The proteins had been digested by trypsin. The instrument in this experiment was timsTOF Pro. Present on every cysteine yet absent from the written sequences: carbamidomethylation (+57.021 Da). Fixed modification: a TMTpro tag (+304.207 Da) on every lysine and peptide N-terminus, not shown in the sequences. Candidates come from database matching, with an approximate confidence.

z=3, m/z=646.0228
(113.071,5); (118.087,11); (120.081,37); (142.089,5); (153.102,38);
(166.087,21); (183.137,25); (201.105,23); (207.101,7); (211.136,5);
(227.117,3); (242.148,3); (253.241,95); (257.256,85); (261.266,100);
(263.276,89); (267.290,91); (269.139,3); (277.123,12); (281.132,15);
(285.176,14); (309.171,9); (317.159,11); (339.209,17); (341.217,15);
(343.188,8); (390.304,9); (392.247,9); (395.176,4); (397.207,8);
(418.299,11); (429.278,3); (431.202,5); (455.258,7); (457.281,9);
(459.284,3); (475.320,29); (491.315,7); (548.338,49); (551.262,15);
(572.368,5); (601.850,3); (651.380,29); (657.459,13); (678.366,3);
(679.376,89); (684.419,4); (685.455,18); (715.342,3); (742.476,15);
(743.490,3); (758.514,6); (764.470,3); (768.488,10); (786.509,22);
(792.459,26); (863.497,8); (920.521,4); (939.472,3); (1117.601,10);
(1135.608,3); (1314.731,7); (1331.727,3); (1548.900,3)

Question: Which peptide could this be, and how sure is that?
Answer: SVGMIAGGTGITPMLQV
ID confidence: secure

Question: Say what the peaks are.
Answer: [(118.09, "y1"), (341.22, "y3-H2O"), (392.25, "b1"), (491.32, "b2"), (548.34, "b3"), (651.38, "a4"), (679.38, "b4"), (764.47, "a5"), (792.46, "b5"), (863.50, "b6"), (920.52, "b7"), (1117.60, "b10-H2O"), (1135.61, "b10"), (1331.73, "b12-H2O")]

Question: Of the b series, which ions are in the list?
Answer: b1, b2, b3, b4, b5, b6, b7 and b10.

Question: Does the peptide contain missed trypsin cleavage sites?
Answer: None.

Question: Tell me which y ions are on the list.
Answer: y1.

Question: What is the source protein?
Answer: NADH-cytochrome b5 reductase (H671_2g7251, A0A061IGK9), residues 208 to 224 (other genes whose proteins hold it: 1).